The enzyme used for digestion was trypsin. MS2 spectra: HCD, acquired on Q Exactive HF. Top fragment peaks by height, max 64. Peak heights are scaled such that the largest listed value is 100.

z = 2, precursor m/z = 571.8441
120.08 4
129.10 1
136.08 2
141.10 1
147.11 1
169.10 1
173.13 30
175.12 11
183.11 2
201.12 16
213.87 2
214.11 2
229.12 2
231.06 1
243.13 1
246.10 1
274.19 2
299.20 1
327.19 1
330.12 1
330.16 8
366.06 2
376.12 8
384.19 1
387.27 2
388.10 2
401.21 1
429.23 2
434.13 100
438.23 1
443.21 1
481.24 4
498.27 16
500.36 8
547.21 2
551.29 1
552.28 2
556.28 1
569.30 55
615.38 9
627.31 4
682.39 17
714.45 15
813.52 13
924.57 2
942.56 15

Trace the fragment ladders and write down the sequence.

The precursor ion at m/z 571.8441 carries charge 2+, so its neutral mass is 1141.674 Da.

y-ion series, C-terminus onward, starting at 19.018 (water plus a proton):
y1 175.12: +156.10 = R
y2 274.19: +99.07 = V
y3 387.27: +113.08 = L/I
y4 500.36: +113.09 = L/I
y5 615.38: +115.02 = D
y6 714.45: +99.07 = V
y7 813.52: +99.07 = V
y8 942.56: +129.04 = E
Gap from the last y ion to MH+: 200.12 = a gap consistent with L/I + S, or T + V

Beginning at a proton (1.007), read the b ions from the N-terminus:
b2 201.12: +200.11 = a gap consistent with L/I + S, or T + V
b3 330.16: +129.04 = E
b4 429.23: +99.07 = V

So far the sequence reads [gap 200.11]EVVDLLVR, with masses in place of the unread parts. Mass does not tell L from I, so L stands for either.

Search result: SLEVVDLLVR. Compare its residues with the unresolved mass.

The gap of 200.11 is SL, calculated 200.116.
Its calculated mass is 1141.671 Da, and the precursor gives 1141.674.

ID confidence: 99%
Annotation: 173.13 a2+; 175.12 y1+; 183.11 b2-H2O+; 201.12 b2+; 274.19 y2+; 330.16 b3+; 387.27 y3+; 429.23 b4+; 500.36 y4+; 615.38 y5+; 714.45 y6+; 813.52 y7+; 942.56 y8+